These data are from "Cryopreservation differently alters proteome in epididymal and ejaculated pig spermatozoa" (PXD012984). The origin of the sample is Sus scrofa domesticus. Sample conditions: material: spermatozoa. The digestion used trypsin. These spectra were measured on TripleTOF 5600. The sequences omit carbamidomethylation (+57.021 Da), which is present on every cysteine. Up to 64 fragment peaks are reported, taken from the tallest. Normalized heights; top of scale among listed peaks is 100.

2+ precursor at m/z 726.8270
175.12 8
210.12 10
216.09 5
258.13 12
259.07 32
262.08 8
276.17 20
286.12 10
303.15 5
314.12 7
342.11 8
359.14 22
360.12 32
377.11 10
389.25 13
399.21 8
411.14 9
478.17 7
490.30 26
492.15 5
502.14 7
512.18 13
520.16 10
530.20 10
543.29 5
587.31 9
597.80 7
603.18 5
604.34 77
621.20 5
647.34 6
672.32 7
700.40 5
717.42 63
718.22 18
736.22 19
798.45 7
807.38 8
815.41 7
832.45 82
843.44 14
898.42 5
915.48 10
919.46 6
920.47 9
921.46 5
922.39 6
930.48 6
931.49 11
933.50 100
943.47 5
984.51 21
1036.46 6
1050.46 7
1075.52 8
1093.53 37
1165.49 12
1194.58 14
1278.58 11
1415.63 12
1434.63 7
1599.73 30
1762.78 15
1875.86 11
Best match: [Gln->pyro-Glu]-QM[Oxidation]TCTDINTLTR [confident, 99%]
Formula: C57H97N17O23S2
Error: +0.7 ppm
Share of listed intensity explained: 64%
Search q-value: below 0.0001
Precursor neutral mass: 1451.639 Da
Residues whose order the peaks leave open: Q1-M2
Annotation: {"175.12": "y1", "259.07": "b2", "262.08": "TC internal", "276.17": "y2", "342.11": "b3-H2O", "360.12": "b3", "377.11": "CTD internal", "389.25": "y3", "490.30": "y4", "502.14": "b4-H2O", "520.16": "b4", "587.31": "y5-NH3", "597.80": "y10 2+", "603.18": "b5-H2O", "604.34": "y5", "621.20": "b5", "700.40": "y6-NH3", "717.42": "y6", "718.22": "b6-H2O", "736.22": "b6", "815.41": "y7-NH3", "832.45": "y7", "915.48": "y8-H2O", "933.50": "y8", "1075.52": "y9-H2O", "1093.53": "y9", "1194.58": "y10"}